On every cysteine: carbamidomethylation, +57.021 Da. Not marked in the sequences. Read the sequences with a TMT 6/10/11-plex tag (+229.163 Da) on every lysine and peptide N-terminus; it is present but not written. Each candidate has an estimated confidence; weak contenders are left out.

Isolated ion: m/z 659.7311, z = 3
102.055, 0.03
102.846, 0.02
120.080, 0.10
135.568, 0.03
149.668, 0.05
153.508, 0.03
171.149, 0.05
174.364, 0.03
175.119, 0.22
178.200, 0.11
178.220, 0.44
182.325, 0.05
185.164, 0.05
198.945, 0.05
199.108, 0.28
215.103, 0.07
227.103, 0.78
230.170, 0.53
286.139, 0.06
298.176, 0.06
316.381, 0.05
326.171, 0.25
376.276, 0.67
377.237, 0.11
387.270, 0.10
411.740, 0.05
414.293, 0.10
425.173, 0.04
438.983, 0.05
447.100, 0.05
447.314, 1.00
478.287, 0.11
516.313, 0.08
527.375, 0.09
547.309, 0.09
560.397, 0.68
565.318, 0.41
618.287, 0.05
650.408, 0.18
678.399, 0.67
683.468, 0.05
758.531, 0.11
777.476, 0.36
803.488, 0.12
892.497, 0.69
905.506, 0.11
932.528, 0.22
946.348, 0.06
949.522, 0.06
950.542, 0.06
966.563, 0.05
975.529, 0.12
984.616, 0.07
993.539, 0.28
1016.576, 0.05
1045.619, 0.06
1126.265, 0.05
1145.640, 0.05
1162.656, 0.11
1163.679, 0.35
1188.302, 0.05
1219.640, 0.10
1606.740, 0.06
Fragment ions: [(376.276, "y1 +K"), (447.314, "y2 +A"), (560.397, "y3 +L"), (758.531, "y5 +VV"), (984.616, "y7 +PE"), (377.237, "b1 +F"), (478.287, "b2 +T"), (565.318, "b3 +S"), (678.399, "b4 +I"), (777.476, "b5 +V"), (892.497, "b6 +D"), (993.539, "b7 +T"), (1219.640, "b9 +PE"), (547.309, "b3-H2O"), (975.529, "b7-H2O"), (650.408, "a4"), (199.108, "internal TP"), (215.103, "internal VD"), (227.103, "internal PE"), (326.171, "internal PEV"), (102.055, "imm E"), (120.080, "imm F"), (230.170, "intact tag")]
Possible identities:
1) FTSIVDTPEVVLAK (confidence 90%)
PTMs: only the fixed ones | Molecular formula: C86[13C]8H155N17[15N]2O26 | Calculated monoisotopic mass: 1976.1600 Da | Intensity explained: 69% | Bond coverage: 11 of 13 | Source protein: Nebulin (Neb, A0A571BF58) | Protein positions: 4152-4165 | Taxon: Mus musculus | Neutral mass: 1976.171 Da

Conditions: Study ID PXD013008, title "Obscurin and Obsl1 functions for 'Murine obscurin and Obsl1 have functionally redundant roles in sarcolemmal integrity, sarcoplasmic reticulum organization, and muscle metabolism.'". The sample under study is from Mus musculus. Conditions of this sample: run type: fraction series; material: tibialis anterior muscle. Digestion protease: trypsin. Fragment spectra were generated by HCD and measured on LTQ Orbitrap Elite.